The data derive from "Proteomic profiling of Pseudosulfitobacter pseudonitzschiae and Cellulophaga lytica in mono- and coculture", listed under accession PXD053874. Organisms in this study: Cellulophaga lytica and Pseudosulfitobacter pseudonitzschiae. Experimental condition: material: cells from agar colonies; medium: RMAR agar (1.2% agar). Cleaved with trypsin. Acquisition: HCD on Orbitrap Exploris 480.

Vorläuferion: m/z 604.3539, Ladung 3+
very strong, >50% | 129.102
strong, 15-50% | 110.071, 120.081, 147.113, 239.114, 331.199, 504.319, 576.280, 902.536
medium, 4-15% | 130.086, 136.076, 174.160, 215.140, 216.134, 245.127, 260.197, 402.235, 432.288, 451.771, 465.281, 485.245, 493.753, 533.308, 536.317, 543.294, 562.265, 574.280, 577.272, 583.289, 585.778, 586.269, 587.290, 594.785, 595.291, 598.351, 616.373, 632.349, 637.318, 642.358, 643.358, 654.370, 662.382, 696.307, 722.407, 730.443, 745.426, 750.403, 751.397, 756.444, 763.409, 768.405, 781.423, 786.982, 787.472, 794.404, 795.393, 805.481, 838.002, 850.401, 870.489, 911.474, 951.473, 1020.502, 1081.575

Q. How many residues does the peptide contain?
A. 17 residues in total.

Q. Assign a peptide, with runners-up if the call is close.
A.
1. HTIIATGSKPSTLPFIK, probability 99%

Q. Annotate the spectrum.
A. y_1-H2O = 129.102 | y_8 = 902.536 | immonium H = 110.071 | y_1 = 147.113 | y_4 = 504.319 | immonium F = 120.081 | b_2 = 239.114 | precursor-H2O+++ = 598.351 | y_8++ = 451.771 | y_1-NH3 = 130.086 | b_8-H2O = 763.409 | y_7-H2O = 787.472 | y_7 = 805.481 | b_8 = 781.423 | b_4 = 465.281 | b_5 = 536.317 | b_13++ = 654.370 | y_2 = 260.197

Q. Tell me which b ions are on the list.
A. b2, b4, b5, b8 and b13.

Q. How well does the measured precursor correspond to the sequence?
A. With a calculated m/z of 604.3524, the error comes to +2.5 ppm.